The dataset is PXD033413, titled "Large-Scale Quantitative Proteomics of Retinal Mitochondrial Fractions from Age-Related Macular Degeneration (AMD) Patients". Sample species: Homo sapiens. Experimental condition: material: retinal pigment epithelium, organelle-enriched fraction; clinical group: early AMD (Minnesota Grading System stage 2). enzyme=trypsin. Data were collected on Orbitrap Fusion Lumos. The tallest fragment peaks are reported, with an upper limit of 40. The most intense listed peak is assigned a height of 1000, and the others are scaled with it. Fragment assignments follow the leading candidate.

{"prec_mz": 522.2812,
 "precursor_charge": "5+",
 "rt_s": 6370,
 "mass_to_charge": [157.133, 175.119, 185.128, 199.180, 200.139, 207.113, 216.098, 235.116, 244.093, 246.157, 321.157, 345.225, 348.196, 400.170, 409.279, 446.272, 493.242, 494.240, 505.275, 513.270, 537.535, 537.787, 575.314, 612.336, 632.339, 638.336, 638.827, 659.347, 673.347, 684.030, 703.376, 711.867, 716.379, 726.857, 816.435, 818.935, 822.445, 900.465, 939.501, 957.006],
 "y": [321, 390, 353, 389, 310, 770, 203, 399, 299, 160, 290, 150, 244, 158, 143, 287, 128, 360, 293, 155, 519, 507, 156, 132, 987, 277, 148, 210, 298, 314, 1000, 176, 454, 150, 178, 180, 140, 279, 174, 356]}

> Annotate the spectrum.
y1 +R at 175.119, y2 +A at 246.157, y3 +V at 345.225, y4 +T at 446.272, y5 +E at 575.314, y6 +G at 632.339, y7 +A at 703.376, y9 +HV at 939.501, y12++ +HQA at 638.336, y13++ +F at 711.867, y15++ +TL at 818.935, y16++ +Y at 900.465, y17++ +L at 957.006, y18+++ +H at 684.030, y19+++ +P at 716.379, b3 +YAL at 348.196, a2 at 207.113, AL-CO internal at 157.133, AL internal at 185.128

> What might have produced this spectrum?
YALLPHLYTLFHQAHVAGETVAR
Probability: 99%
Alternative assignments: none

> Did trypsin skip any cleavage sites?
No site was missed.

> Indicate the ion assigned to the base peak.
The ion y7 accounts for m/z 703.376: the last 7 residues (AGETVAR), charge 1+.